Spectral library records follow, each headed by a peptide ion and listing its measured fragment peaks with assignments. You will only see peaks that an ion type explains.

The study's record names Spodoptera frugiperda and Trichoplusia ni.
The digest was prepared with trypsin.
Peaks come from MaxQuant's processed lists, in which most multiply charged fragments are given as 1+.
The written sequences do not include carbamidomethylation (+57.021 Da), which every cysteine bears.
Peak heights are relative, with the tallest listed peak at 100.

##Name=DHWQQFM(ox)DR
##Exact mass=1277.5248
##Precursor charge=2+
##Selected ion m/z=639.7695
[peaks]
110.072 | 20% <immonium H>
120.081 | 4% <immonium F>
158.092 | 3% <y1-NH3>
159.091 | 8% <immonium W>
175.119 | 26% <y1>
225.098 | 20% <a2>
235.083 | 12% <b2-H2O>
253.093 | 100% <b2>
290.145 | 3% <y2>
296.153 | 2% <HW-CO internal>
324.146 | 3% <HW internal>
421.162 | 3% <b3-H2O>
439.173 | 17% <b3>
520.251 | 5% <y4-CH4SO>
567.233 | 4% <b4>
584.250 | 5% <y4>
648.310 | 10% <y5-CH4SO>
695.289 | 4% <b5>
712.308 | 6% <y5>
776.368 | 25% <y6-CH4SO>
823.341 | 3% <y6-NH3>
840.366 | 10% <y6>
962.448 | 48% <y7-CH4SO>
1026.445 | 13% <y7>
1099.510 | 5% <y8-CH4SO>
1163.502 | 3% <y8>
Est. probability: 0.99

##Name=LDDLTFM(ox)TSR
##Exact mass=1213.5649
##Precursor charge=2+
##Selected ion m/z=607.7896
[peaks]
120.081 | 8% <immonium F>
158.092 | 4% <y1-NH3>
175.119 | 19% <y1>
187.144 | 6% <LT-CO internal>
197.129 | 5% <LT-H2O internal>
201.123 | 67% <a2>
215.139 | 9% <LT internal>
229.118 | 57% <b2>
231.061 | 6% <DD internal>
245.125 | 5% <y2-NH3>
262.151 | 11% <y2>
312.155 | 6% <DLT-H2O internal>
326.134 | 7% <b3-H2O>
330.166 | 6% <DLT internal>
344.145 | 100% <b3>
346.174 | 10% <y3-NH3>
363.198 | 18% <y3>
371.166 | 5% <y6-NH3^2>
445.192 | 4% <DDLT internal>
446.237 | 17% <y4-CH4SO>
510.234 | 17% <y4>
593.304 | 54% <y5-CH4SO>
657.302 | 39% <y5>
694.351 | 97% <y6-CH4SO>
740.336 | 4% <y6-H2O>
758.349 | 51% <y6>
807.435 | 35% <y7-CH4SO>
871.432 | 12% <y7>
922.462 | 58% <y8-CH4SO>
986.460 | 17% <y8>
1037.489 | 38% <y9-CH4SO>
1101.487 | 12% <y9>
Est. probability: 0.99

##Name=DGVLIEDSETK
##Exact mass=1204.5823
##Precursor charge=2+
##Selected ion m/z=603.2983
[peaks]
129.102 | 31% <y1-H2O>
130.086 | 13% <y1-NH3>
145.061 | 9% <a2>
147.113 | 25% <y1>
173.056 | 26% <b2>
185.165 | 15% <VL-CO internal>
199.071 | 5% <SE-H2O internal>
199.180 | 25% <LI-CO internal>
213.159 | 10% <VL internal>
215.139 | 7% <IE-CO internal>
217.081 | 8% <SE internal>
227.175 | 10% <LI internal>
230.150 | 9% <y2-H2O>
243.133 | 7% <IE internal>
244.129 | 56% <a3>
245.076 | 5% <ED internal>
248.160 | 45% <y2>
272.124 | 100% <b3>
314.098 | 10% <EDS-H2O internal>
332.108 | 7% <EDS internal>
357.213 | 27% <a4>
358.161 | 6% <IED internal>
359.195 | 12% <y3-H2O>
377.203 | 6% <y3>
385.208 | 21% <b4>
446.226 | 5% <y4-H2O>
461.152 | 5% <EDSE internal>
464.235 | 38% <y4>
579.261 | 30% <y5>
690.293 | 18% <y6-H2O>
708.304 | 71% <y6>
803.380 | 8% <y7-H2O>
821.388 | 85% <y7>
934.472 | 62% <y8>
Est. probability: 0.99

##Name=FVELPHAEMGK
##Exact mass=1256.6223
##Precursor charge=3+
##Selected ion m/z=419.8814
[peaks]
110.072 | 8% <immonium H>
120.081 | 100% <immonium F>
129.102 | 12% <y1-H2O>
130.086 | 6% <y1-NH3>
147.113 | 9% <y1>
186.123 | 4% <y2-H2O>
201.123 | 7% <VE-CO internal>
204.134 | 6% <y2>
207.125 | 3% <PH-CO internal>
209.104 | 2% <HA internal>
215.139 | 17% <EL-CO internal>
219.149 | 22% <a2>
229.118 | 10% <VE internal>
235.119 | 12% <PH internal>
243.134 | 2% <EL internal>
247.143 | 3% <b2>
306.155 | 2% <PHA internal>
320.136 | 2% <HAE-H2O internal>
335.174 | 5% <y3>
338.147 | 2% <HAE internal>
435.199 | 5% <PHAE internal>
446.206 | 2% <y4-H2O>
464.216 | 3% <y4>
535.254 | 12% <y5>
566.238 | 3% <PHAEM internal>
623.260 | 2% <PHAEMG internal>
672.313 | 22% <y6>
751.356 | 4% <y7-H2O>
769.365 | 34% <y7>
882.449 | 2% <y8>
Est. probability: 0.99